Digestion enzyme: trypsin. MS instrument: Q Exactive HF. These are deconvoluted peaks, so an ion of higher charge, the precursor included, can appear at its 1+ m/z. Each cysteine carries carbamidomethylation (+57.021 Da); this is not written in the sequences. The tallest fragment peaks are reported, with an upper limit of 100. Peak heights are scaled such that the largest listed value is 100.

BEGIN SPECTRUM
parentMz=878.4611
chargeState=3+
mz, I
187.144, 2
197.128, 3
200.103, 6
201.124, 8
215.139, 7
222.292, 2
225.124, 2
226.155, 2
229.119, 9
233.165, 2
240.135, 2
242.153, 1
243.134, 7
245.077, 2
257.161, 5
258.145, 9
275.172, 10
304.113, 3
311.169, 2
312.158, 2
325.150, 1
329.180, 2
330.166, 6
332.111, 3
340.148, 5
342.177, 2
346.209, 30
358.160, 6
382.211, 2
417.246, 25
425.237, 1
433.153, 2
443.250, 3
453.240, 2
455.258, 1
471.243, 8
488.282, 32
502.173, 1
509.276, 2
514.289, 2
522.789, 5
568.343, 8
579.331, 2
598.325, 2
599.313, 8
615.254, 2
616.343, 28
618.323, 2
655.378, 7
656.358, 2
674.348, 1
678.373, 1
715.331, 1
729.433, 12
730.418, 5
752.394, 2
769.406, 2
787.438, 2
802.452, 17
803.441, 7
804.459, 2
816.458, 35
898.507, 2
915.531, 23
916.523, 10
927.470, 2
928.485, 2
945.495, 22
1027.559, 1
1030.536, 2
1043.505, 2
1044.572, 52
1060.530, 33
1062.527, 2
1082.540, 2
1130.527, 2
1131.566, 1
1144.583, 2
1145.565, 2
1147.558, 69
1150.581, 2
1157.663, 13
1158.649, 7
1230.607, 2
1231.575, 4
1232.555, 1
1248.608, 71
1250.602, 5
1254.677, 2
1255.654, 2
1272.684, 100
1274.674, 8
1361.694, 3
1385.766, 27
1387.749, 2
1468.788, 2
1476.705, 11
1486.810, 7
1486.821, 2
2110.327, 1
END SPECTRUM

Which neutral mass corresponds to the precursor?
2632.361 Da [(m/z − 1.00728) × 3].

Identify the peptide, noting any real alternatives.
KPAGTLSFLELDITSDESIQAAAQK
Reliability: 99%
Lower-ranked matches: none found

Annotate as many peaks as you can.
* 275.172 = y2
* 346.209 = y3
* 417.246 = y4
* 488.282 = y5
* 616.343 = y6
* 729.433 = y7
* 816.458 = y8
* 945.495 = y9
* 1060.530 = y10
* 1147.558 = y11
* 1248.608 = y12
* 1361.694 = y13
* 1476.705 = y14
* 226.155 = b2
* 455.258 = b5
* 568.343 = b6
* 655.378 = b7
* 802.452 = b8
* 915.531 = b9
* 1044.572 = b10
* 522.789 = b10^2
* 1157.663 = b11
* 579.331 = b11^2
* 1272.684 = b12
* 1385.766 = b13
* 1486.810 = b14
* 1144.583 = b22^2
* 257.161 = y2-H2O
* 258.145 = y2-NH3
* 329.180 = y3-NH3
* 599.313 = y6-NH3
* 1043.505 = y10-NH3
* 1130.527 = y11-NH3
* 1230.607 = y12-H2O
* 1231.575 = y12-NH3
* 898.507 = b9-NH3
* 1254.677 = b12-H2O
* 1255.654 = b12-NH3
* 187.144 = internal TL-CO
* 197.128 = internal TL-H2O
* 200.103 = internal QA
* 201.124 = internal LS
* 215.139 = internal TL
* 225.124 = internal LE-H2O
* 229.119 = internal LD
* 243.134 = internal LE
* 245.077 = internal DE
* 304.113 = internal TSD
* 312.158 = internal DIT-H2O
* 330.166 = internal DIT
* 332.111 = internal SDE
* 340.148 = internal ELD-H2O
* 342.177 = internal QAAA
* 358.160 = internal ELD
* 433.153 = internal TSDE
* 443.250 = internal LDIT
* 471.243 = internal LELD

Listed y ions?
y2, y3, y4, y5, y6, y7, y8, y9, y10, y11, y12, y13 and y14.

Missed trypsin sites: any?
No site was missed.